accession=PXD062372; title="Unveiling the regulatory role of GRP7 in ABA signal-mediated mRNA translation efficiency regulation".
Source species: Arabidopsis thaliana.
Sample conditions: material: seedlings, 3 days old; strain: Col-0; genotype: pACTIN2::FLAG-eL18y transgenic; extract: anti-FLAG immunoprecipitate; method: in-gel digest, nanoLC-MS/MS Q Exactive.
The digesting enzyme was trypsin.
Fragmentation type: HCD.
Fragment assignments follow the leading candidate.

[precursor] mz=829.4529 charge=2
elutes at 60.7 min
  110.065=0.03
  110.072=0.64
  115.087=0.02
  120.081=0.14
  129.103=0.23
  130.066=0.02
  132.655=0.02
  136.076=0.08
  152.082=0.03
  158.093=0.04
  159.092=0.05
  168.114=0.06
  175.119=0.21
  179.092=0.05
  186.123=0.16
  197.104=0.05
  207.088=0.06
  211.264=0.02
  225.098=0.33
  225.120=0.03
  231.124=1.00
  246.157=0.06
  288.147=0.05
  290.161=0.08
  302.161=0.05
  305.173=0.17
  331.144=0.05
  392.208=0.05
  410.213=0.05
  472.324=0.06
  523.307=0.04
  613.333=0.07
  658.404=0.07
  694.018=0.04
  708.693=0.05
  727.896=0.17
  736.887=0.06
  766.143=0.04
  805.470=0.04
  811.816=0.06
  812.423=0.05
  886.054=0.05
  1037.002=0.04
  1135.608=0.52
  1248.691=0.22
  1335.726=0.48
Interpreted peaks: 175.12 [y(1)]; 246.16 [y(2)]; 472.32 [y(4)]; 658.40 [y(5)]; 805.47 [y(6)]; 1135.61 [y(9)]; 1248.69 [y(10)]; 1335.73 [y(11)]; 736.89 [y(12) 2+]; 186.12 [b(2)]; 410.21 [b(4)]; 158.09 [y(1)-NH3]; 727.90 [y(12)-H2O 2+]; 168.11 [b(2)-H2O]; 305.17 [b(3)-H2O]; 392.21 [b(4)-H2O]; 197.10 [internal-HS-CO]; 207.09 [internal-HS-H2O]; 225.10 [internal-HS]; 331.14 [internal-IGC[Carbamidomethyl]]; 110.07 [imm(H)]; 120.08 [imm(F)]; 159.09 [imm(W)]
Proposed sequence: GKHSIGC[Carbamidomethyl]LFWLLAR [confident]
Mods: carbamidomethylation on C7
Precursor mass error: -0.6 ppm
Cleavages seen: 9 of 13
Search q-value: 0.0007
Order not shown by the fragments: G1-K2, G6-L8